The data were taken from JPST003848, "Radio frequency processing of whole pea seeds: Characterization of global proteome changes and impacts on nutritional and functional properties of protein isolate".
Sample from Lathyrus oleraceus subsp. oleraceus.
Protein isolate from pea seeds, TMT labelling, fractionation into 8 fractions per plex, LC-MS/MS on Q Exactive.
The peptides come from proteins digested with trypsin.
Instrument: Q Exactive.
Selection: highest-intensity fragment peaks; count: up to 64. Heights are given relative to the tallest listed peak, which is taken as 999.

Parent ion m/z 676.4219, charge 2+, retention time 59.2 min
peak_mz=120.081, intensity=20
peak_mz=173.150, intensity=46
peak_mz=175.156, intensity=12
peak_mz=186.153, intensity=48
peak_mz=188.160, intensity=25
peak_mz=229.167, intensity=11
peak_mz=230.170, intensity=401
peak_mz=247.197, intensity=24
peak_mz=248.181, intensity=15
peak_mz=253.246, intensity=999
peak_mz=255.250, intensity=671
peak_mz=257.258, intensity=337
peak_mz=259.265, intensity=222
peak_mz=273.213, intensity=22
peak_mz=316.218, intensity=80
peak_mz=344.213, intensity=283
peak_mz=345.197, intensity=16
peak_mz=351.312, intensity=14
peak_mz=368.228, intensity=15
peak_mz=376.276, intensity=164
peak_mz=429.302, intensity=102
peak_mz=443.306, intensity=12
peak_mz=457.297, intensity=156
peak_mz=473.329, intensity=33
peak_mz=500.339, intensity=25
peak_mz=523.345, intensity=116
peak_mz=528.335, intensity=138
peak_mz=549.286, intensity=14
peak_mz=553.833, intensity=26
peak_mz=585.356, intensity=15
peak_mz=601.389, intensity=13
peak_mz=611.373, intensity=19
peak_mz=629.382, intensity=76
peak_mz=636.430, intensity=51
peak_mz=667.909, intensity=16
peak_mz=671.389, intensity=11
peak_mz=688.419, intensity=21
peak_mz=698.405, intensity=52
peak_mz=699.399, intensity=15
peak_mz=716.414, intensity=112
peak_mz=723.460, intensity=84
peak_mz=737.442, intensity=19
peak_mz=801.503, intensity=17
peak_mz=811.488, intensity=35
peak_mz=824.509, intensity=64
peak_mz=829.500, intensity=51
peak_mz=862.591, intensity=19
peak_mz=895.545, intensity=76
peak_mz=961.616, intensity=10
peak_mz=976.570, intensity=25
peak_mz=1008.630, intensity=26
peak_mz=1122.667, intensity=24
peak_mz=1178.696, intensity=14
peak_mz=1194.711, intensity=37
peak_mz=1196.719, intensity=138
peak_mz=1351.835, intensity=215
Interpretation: [TMT6plex]-NLATSLFK[TMT6plex] - 99%
Modifications: a TMT 6/10/11-plex tag on the N-terminus and a TMT 6/10/11-plex tag on K8; Monoisotopic mass: 1350.8277 Da; Precursor error: +1.2 ppm; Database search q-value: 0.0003; Protein's organism: Pisum sativum; Neutral mass: 1350.829 Da; Residues the ladder does not order: none
Ion assignments: 120.08 is imm. F, 230.17 is whole tag, 316.22 is a1, 344.21 is b1, 376.28 is y1, 429.30 is a2, 457.30 is b2, 500.34 is a3, 523.35 is y2, 528.34 is b3, 601.39 is a4, 611.37 is b4-H2O, 629.38 is b4, 636.43 is y3, 667.91 is precursor-NH3++, 688.42 is a5, 698.41 is b5-H2O, 716.41 is b5, 723.46 is y4, 801.50 is a6, 811.49 is b6-H2O, 824.51 is y5, 829.50 is b6, 895.55 is y6, 976.57 is b7, 1008.63 is y7, 1351.84 is precursor